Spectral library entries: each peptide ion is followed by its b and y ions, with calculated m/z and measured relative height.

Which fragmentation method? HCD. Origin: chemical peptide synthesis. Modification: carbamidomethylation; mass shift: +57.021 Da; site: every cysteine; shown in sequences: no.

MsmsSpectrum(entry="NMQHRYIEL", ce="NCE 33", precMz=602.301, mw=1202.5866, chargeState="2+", data=[(132.102, 20, "y(1)"), (246.091, 27, "b(2)"), (261.145, 5, "y(2)"), (334.158, 29, "b(5)^2+"), (374.149, 17, "b(3)"), (415.690, 62, "b(6)^2+"), (472.232, 32, "b(7)^2+"), (511.208, 6, "b(4)"), (536.753, 49, "b(8)^2+"), (545.279, 13, "y(8)^2+"), (667.309, 28, "b(5)"), (693.393, 41, "y(5)"), (830.452, 100, "y(6)"), (943.457, 19, "b(7)"), (958.510, 96, "y(7)"), (1072.499, 17, "b(8)"), (1089.551, 9, "y(8)")])

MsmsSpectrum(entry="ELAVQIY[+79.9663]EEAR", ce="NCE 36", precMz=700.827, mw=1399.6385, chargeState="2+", data=[(175.119, 56, "y(1)"), (243.134, 90, "b(2)"), (246.156, 45, "y(2)"), (314.171, 55, "b(3)"), (375.199, 17, "y(3)"), (504.241, 16, "y(4)"), (747.271, 87, "y(5)"), (860.355, 100, "y(6)"), (988.414, 5, "y(7)"), (1087.482, 45, "y(8)"), (1158.519, 44, "y(9)")])

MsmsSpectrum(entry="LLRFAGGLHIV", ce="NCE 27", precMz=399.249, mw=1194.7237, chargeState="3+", data=[(118.086, 4, "y(1)"), (192.142, 2, "b(3)^2+"), (227.175, 4, "b(2)"), (231.170, 15, "y(2)"), (265.676, 2, "b(4)^2+"), (269.671, 4, "y(5)^2+"), (298.182, 2, "y(6)^2+"), (301.195, 3, "b(5)^2+"), (358.216, 1, "b(7)^2+"), (368.229, 15, "y(3)"), (383.277, 12, "b(3)"), (481.313, 4, "y(4)"), (483.288, 48, "b(9)^2+"), (485.285, 40, "y(9)^2+"), (530.345, 9, "b(4)"), (538.335, 7, "y(5)"), (541.827, 100, "y(10)^2+"), (595.356, 24, "y(6)"), (601.382, 7, "b(5)"), (658.404, 2, "b(6)"), (666.393, 3, "y(7)"), (715.425, 37, "b(7)"), (813.462, 2, "y(8)"), (828.509, 22, "b(8)")])